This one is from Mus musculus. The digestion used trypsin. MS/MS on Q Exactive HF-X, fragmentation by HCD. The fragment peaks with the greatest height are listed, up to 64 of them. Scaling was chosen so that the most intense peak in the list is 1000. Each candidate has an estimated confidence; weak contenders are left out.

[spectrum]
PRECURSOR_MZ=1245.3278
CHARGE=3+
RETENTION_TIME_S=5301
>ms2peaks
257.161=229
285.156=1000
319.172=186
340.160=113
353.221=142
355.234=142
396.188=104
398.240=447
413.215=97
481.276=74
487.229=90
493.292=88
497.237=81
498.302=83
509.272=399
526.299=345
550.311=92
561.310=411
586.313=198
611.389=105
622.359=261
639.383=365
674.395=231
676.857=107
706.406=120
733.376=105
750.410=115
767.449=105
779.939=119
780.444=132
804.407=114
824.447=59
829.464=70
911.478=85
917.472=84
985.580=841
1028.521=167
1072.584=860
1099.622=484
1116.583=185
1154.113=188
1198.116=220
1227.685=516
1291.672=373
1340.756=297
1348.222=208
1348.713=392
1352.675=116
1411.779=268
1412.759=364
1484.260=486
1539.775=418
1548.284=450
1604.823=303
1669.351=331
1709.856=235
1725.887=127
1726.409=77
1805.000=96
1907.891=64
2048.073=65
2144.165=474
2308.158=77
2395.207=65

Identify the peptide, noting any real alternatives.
{"GNILQIQGSQLSTSYPGGQFVFAIQNPTLINKGSR": "99%"}

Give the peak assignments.
257.16 = a3, 285.16 = b3, 319.17 = y3, 340.16 = internal QNP, 355.23 = internal ILQ, 398.24 = b4, 487.23 = internal PGGQF, 493.29 = y9(2+), 498.30 = a5, 509.27 = b5-17, 526.30 = b5, 550.31 = y10(2+), 561.31 = y5, 611.39 = a6, 622.36 = b6-17, 639.38 = b6, 674.40 = y6, 706.41 = y13(2+), 750.41 = b7-17, 767.45 = b7, 779.94 = y14(2+), 780.44 = y14(2+) M+1, 829.46 = y15(2+), 911.48 = b9, 985.58 = y9, 1072.58 = y20(2+), 1099.62 = y10, 1154.11 = y21(2+), 1227.69 = y11, 1291.67 = y24(2+), 1340.76 = y12, 1348.22 = y25(2+), 1348.71 = y25(2+) M+1, 1411.78 = y13, 1484.26 = y28(2+), 1539.78 = y29-17(2+), 1548.28 = y29(2+), 1604.82 = y30(2+), 1805.00 = y16, 2144.17 = y20

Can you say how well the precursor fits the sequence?
The calculated m/z is 1245.3269, so the error is +0.8 ppm.